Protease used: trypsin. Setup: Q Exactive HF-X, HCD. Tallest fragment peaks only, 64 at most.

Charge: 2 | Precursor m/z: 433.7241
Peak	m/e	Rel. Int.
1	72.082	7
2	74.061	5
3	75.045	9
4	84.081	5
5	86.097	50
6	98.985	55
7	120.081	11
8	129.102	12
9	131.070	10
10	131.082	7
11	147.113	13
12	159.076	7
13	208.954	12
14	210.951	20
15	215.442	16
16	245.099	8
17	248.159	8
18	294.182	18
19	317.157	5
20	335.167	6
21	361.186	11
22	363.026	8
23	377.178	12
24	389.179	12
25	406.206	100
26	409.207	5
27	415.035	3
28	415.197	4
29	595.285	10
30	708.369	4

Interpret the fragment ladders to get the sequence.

Neutral precursor mass: 865.434 Da, from m/z 433.7241 at charge 2+.

The y ions, taken from the C-terminus, build up from water plus a proton (19.018):
y1 147.113: +128.095 = K
y2 294.182: +147.069 = F
y3 409.207: +115.025 = D
y4 595.285: +186.078 = W
y5 708.369: +113.084 = L/I
Spacing between the final y ion and MH+: 158.07 = possibly A + S, or G + T

The steps fix [158.07 Da]LWDFK, where a mass stands for residues that they leave open. L stands for leucine or isoleucine, which have the same mass.

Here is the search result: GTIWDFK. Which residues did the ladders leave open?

158.07 = GT (calculated 158.069)
The peptide's calculated mass is 865.433 Da.

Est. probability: 99%
Explained peaks:
- 147.11: y1
- 294.18: y2
- 409.21: y3
- 595.29: y4
- 708.37: y5
- 159.08: b2
- 129.10: y1-H2O
- 131.08: a2
- 415.20: int. IWD
- 74.06: imm(T)
- 84.08: imm(K-NH3)
- 86.10: imm(L/I)
- 120.08: imm(F)